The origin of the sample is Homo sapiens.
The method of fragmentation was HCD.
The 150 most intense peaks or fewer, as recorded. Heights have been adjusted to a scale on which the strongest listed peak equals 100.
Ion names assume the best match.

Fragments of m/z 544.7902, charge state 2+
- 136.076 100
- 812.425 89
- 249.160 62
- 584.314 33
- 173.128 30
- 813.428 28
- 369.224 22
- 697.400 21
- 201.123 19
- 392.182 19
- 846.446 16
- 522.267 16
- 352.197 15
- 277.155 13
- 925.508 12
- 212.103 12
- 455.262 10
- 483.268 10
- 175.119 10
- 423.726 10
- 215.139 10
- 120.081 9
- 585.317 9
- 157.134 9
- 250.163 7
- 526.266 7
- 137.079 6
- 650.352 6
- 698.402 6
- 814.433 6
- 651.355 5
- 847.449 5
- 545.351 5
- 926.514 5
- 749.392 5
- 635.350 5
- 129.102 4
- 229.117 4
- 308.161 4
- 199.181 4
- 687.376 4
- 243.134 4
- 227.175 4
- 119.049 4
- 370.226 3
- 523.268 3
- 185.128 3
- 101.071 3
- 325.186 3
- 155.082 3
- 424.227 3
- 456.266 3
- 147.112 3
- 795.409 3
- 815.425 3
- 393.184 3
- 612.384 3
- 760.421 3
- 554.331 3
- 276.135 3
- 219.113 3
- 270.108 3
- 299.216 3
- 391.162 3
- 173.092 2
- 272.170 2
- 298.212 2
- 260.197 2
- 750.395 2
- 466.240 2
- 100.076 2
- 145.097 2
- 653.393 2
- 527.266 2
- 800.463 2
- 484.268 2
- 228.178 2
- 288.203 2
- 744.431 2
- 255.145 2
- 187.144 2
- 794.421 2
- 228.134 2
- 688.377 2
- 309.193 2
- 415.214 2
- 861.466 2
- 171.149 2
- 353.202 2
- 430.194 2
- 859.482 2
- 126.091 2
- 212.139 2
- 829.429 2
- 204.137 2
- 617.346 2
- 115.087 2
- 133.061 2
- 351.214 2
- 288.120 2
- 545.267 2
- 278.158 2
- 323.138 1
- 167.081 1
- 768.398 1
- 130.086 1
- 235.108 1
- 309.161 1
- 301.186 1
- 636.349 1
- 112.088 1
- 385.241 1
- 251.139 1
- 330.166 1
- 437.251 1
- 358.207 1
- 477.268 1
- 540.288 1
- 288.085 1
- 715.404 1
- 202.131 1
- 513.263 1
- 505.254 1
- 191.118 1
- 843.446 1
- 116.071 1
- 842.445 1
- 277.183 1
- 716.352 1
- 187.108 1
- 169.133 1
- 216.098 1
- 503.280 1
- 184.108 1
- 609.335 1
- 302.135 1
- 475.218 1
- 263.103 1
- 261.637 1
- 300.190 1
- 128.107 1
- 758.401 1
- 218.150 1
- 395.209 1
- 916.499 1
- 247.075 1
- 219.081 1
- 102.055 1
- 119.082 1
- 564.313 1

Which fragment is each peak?
m/z 175.12: y1 +R
m/z 272.17: y2 +P
m/z 369.22: y3 +P
m/z 483.27: y4 +N
m/z 584.31: y5 +T
m/z 697.40: y6 +I
m/z 812.43: y7 +D
m/z 925.51: y8 +L
m/z 277.16: b2 +YL
m/z 392.18: b3 +D
m/z 255.15: y2-NH3
m/z 351.21: y3-H2O
m/z 352.20: y3-NH3
m/z 466.24: y4-NH3
m/z 794.42: y7-H2O
m/z 249.16: a2
m/z 184.11: internal NP-CO
m/z 187.14: internal IT-CO
m/z 201.12: internal LD-CO
m/z 212.10: internal NP
m/z 215.14: internal IT
m/z 216.10: internal TN
m/z 229.12: internal LD
m/z 330.17: internal DIT
m/z 112.09: Imm-R-NH3
m/z 136.08: Imm-Y
m/z 137.08: Imm-Y M+1
m/z 250.16: a2 M+1
m/z 278.16: b2 M+1
m/z 353.20: y3-NH3 M+1
m/z 370.23: y3 M+1
m/z 393.18: b3 M+1
m/z 484.27: y4 M+1
m/z 585.32: y5 M+1
m/z 698.40: y6 M+1
m/z 813.43: y7 M+1
m/z 814.43: y7 M+2
m/z 926.51: y8 M+1

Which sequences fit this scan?
YLDITNPPR - 0.99

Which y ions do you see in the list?
y1, y2, y3, y4, y5, y6, y7 and y8.

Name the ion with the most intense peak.
Identity of m/z 136.076: Imm-Y - the immonium ion of tyrosine.